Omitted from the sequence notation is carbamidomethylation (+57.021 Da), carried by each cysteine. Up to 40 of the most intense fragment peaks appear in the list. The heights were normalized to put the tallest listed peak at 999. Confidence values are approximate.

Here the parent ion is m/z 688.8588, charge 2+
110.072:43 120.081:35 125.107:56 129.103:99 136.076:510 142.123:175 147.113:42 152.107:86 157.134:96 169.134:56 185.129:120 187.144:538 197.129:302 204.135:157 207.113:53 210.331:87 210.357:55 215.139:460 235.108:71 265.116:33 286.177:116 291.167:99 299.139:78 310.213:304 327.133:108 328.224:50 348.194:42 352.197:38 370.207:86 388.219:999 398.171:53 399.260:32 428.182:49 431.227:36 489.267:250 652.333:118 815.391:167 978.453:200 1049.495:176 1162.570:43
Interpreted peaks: 129.103 = y1-H2O; 136.076 = Imm-Y; 147.113 = y1; 157.134 = IA-CO internal; 185.129 = IA internal; 187.144 = a2; 197.129 = b2-H2O; 204.135 = y2; 207.113 = AY-CO internal; 215.139 = b2; 235.108 = AY internal; 286.177 = TIA internal; 291.167 = y3; 299.139 = YY-CO internal; 310.213 = b3-H2O; 327.133 = YY internal; 328.224 = b3; 348.194 = IAY internal; 370.207 = y4-H2O; 388.219 = y4; 398.171 = AYY internal; 399.260 = b4; 428.182 = YYT internal; 489.267 = y5; 652.333 = y6; 815.391 = y7; 978.453 = y8; 1049.495 = y9; 1162.570 = y10
Best candidate: LTIAYYYTPSGK [99%]
Modifications: none
Calculated mass: 1375.7024 Da
Intensity explained: 89%
Bond coverage: 10 of 11
Protein: C-terminal processing peptidase-3, periplasmic (ctp, Q0KET9)
Protein positions: 356-367
Organism: Cupriavidus necator

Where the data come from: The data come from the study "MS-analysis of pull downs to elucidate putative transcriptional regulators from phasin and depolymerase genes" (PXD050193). Taxonomy: Cupriavidus necator H16. Conditions of this sample: strain: Re2058/pCB113 (derived from H16); material: promoter pull-down eluate from crude protein extract; medium: mineral salts medium with canola oil and urea; treatment: promoter DNA pull-down. Proteins were proteolysed with trypsin. Note that the instrument was Q Exactive HF. These are deconvoluted peaks, so an ion of higher charge, the precursor included, can appear at its 1+ m/z.